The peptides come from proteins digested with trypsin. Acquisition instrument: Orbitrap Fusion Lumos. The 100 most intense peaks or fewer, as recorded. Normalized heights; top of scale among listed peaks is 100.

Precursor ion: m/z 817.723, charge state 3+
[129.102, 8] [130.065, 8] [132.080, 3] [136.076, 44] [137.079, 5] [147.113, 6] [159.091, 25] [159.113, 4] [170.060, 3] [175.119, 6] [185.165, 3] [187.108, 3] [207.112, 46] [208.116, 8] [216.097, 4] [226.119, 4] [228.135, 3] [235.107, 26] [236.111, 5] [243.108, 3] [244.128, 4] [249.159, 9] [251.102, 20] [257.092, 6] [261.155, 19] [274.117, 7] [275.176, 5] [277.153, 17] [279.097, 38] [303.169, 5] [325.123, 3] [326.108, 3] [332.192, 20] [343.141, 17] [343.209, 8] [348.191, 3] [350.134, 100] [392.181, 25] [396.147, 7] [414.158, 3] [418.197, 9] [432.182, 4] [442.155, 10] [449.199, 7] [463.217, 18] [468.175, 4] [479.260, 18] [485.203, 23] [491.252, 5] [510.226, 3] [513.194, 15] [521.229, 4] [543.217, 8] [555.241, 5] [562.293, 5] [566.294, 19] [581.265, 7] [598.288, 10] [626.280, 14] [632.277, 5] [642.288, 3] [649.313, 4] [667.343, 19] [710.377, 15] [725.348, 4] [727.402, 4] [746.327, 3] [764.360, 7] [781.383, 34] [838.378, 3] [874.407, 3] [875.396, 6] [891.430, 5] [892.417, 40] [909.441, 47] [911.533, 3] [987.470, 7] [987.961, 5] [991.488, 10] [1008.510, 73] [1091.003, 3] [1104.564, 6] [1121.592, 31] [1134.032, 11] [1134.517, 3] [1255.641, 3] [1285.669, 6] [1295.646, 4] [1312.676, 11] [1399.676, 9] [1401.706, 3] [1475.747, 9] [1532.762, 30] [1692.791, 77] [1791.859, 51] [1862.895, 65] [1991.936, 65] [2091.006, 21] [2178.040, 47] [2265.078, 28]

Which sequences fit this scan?
WSSVEAVC[+57.0215]GYGSQEALPMRPAR (very strong)

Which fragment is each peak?
y1: 175.12
y3: 343.21
y6: 727.40
y12: 1312.68
y13: 1475.75
y14: 1532.76
y15: 1692.79
y16: 1791.86
y17: 1862.90
y18: 1991.94
y19: 2091.01
y20: 2178.04
y21: 2265.08
b2: 274.12
y6-17: 710.38
y12-17: 1295.65
y15-17(2+): 838.38
y18-18(2+): 987.47
b3-18: 343.14
b6-18: 642.29
Imm-Y: 136.08
Imm-W: 159.09
Imm-Y 13C: 137.08

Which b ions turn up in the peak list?
b2.

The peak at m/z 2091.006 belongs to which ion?
The ion observed at m/z 2091.006 is y19. It represents the last 19 residues (VEAVCGYGSQEALPMRPAR), charge 1+.

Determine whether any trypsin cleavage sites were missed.
Count: 0.